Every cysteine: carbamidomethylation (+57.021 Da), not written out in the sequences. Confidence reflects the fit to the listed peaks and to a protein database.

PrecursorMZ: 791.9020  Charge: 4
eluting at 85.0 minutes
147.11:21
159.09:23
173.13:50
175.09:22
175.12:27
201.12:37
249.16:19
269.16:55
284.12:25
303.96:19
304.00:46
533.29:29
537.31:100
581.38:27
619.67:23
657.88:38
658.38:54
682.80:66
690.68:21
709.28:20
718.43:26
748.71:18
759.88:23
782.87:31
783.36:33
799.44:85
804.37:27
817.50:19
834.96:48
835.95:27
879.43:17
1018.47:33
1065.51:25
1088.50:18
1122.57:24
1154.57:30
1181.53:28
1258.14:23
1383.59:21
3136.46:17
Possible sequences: {"SSSSQTLTQFDSNIAPADPDTAIVHPVPIR": "90%"}
Modifications: none; Chemical formula: C137H218N38O48; Precursor mass error: +0.1 ppm; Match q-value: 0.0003; Protein's organism: Bos taurus; Stretches of unproven order: S1-N13, P16-D18, P19-I23, P26-I29
Peak labels:
799.44: y15 2+
658.38: y12 2+ M+1
834.96: y16 2+
657.88: y12 2+
533.29: y15 3+
175.12: y1
581.38: y5
718.43: y6
284.12: internal-PAD
1383.59: b13
817.50: y7

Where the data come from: The biological source of the sample is Bos taurus. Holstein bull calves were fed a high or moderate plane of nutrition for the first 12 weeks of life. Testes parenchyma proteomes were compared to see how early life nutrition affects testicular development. Enzymatic digestion was performed using trypsin. Spectra were acquired by HCD fragmentation; the instrument was Q Exactive.